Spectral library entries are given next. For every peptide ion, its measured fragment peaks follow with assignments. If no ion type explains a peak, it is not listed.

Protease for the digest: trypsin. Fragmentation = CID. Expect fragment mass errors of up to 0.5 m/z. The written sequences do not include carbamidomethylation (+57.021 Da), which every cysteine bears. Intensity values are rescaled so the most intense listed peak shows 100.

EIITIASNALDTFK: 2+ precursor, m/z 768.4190
439.17:23 [b4-H2O or y8-H2O(2+)]
510.20:50 [y4]
552.27:47 [b5-H2O]
553.24:19 [b5-H2O iso1]
570.26:18 [b5]
623.19:25 [y5]
641.38:24 [b6]
710.35:27 [b7-H2O]
759.54:92 [parent-H2O(2+)]
808.36:25 [y7]
895.45:49 [y8]
913.43:27 [b9]
966.46:100 [y9]
967.47:51 [y9 iso1]
1026.49:19 [b10]
1079.61:22 [y10]
1180.60:27 [y11]
Posterior probability: 99%

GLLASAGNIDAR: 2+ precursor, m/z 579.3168
246.03:10 [y2]
284.13:15 [b3]
355.12:11 [b4]
361.14:16 [y3]
442.10:5 [b5]
474.09:5 [y4]
494.22:18 [y10(2+)]
495.19:24 [b6-H2O]
513.27:24 [b6]
514.36:8 [b6 iso1]
570.54:100 [parent-H2O(2+)]
588.25:10 [y5]
645.29:56 [y6]
646.34:13 [y6 iso1]
716.43:19 [y7]
717.30:6 [y7 iso1]
780.40:8 [b9-NH3]
797.43:7 [b9]
803.41:46 [y8]
804.36:14 [y8 iso1]
874.38:19 [y9]
912.43:11 [b10]
913.43:5 [b10 iso1]
Posterior probability: 99%